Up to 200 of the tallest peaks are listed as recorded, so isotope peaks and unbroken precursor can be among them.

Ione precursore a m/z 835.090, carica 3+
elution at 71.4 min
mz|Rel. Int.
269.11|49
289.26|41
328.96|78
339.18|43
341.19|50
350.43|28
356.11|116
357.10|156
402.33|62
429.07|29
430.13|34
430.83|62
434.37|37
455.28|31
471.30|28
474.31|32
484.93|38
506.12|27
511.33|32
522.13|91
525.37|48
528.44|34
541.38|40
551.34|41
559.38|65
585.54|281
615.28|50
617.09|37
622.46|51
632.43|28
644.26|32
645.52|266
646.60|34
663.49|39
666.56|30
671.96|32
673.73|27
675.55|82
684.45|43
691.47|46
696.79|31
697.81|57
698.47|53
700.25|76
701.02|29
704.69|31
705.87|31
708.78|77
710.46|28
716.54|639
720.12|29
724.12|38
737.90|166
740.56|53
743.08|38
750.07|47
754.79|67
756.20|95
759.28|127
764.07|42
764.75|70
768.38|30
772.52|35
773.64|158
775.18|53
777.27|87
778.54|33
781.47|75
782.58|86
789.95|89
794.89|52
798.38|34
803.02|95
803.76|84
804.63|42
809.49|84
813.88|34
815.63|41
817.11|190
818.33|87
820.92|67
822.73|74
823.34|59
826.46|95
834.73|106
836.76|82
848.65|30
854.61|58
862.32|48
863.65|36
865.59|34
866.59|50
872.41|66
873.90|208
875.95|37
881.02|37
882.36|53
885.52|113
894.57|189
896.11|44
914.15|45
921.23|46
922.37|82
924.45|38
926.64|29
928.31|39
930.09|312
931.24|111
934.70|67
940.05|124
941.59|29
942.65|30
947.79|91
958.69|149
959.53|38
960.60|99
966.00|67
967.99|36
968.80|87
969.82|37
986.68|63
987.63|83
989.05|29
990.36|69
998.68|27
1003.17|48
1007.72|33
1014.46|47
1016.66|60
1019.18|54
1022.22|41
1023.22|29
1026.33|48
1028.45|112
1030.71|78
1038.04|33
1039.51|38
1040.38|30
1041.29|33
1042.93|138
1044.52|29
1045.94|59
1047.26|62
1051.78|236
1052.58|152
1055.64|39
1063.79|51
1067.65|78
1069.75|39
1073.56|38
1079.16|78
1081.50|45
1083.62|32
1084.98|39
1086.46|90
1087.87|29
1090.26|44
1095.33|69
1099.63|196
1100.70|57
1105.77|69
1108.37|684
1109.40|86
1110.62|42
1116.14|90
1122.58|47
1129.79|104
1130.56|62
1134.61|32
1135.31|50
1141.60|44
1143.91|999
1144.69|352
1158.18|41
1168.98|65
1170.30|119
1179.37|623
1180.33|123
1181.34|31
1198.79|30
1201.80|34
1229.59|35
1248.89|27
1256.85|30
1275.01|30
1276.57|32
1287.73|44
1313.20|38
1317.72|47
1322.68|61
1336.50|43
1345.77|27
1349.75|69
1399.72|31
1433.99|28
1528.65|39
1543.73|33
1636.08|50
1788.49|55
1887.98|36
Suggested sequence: AVLGAIDKAEAEDDFELADQLAAK
Confidence: firm
Mods: none
Chemical formula: C109H175N27O40
Matched intensity: 32%
Backbone bonds with an ion: 11 of 23
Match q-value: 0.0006
Protein: Threonine synthase (SAMN02745229_03734, A0A1M6EI46)
Location: 434-457
Organism: Butyrivibrio fibrisolvens
Annotation: 289.26 (y3); 402.33 (y4); 525.37 (b6); 645.52 (y6); 646.60 (y6 M+1); 716.54 (y7); 773.64 (b15 2+); 885.52 (b17-H2O 2+); 894.57 (b17 2+); 930.09 (b18 2+); 958.69 (y9); 959.53 (y9 M+1); 968.80 (b10); 969.82 (b10 M+1); 987.63 (b19 2+); 1051.78 (b20 2+); 1105.77 (y10); 1108.37 (b21 2+); 1143.91 (b22 2+); 1170.30 (b23-H2O 2+); 1179.37 (b23 2+)

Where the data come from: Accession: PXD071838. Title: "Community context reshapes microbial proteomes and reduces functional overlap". Protease used: trypsin. Fragmentation type: CID. Fragment tolerance: 0.5 m/z.